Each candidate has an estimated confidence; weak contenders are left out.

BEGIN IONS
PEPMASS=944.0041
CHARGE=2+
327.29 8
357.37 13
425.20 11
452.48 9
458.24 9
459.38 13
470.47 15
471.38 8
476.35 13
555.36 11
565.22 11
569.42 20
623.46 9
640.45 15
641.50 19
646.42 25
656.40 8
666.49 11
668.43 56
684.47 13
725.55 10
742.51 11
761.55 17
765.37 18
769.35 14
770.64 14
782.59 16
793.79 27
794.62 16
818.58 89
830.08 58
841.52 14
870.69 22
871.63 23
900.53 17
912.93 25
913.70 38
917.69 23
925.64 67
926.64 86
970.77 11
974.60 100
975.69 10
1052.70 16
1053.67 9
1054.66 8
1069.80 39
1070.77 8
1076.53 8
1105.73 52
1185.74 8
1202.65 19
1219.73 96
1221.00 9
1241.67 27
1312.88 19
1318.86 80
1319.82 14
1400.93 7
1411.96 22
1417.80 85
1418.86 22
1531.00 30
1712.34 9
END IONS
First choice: IDKIVVNMGVGDAVQNSK (confidence 99%)
Elemental formula: C80H139N23O27S
Calculated mass: 1885.9931 Da
Precursor mass error: +0.3 ppm
Cleavages seen: 14 of 17
Measured neutral mass: 1885.994 Da
Order taken from the database: I1-D2, N16-K18
Peak annotations: {"476.35": "y_4", "646.42": "y_6", "761.55": "y_7", "818.58": "y_8", "917.69": "y_9", "974.60": "y_10", "1105.73": "y_11", "1219.73": "y_12", "1318.86": "y_13", "1417.80": "y_14", "1531.00": "y_15", "830.08": "y_16²⁺", "357.37": "b_3", "470.47": "b_4", "569.42": "b_5", "668.43": "b_6", "782.59": "b_7", "913.70": "b_8", "970.77": "b_9", "1069.80": "b_10", "1241.67": "b_12", "1312.88": "b_13", "1411.96": "b_14", "770.64": "b_15²⁺", "1400.93": "y_14-NH3", "452.48": "b_4-H2O", "1052.70": "b_10-NH3", "459.38": "y_4-NH3 or y_9²⁺", "975.69": "y_10 isotope", "1053.67": "b_10-NH3 isotope", "1070.77": "b_10 isotope", "1319.82": "y_13 isotope", "1418.86": "y_14 isotope"}

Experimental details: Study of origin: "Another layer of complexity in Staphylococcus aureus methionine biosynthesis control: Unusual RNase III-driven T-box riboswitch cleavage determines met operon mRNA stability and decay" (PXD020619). The sample analysed here came from Staphylococcus aureus subsp. aureus str. Newman. Sample conditions: strain: Newman; material: cells; medium: chemically defined medium without methionine; treatment: methionine addition after methionine deprivation; dose: 10 mM methionine. The digestion used trypsin. Fragment masses are of low resolution, good to about 0.5 m/z.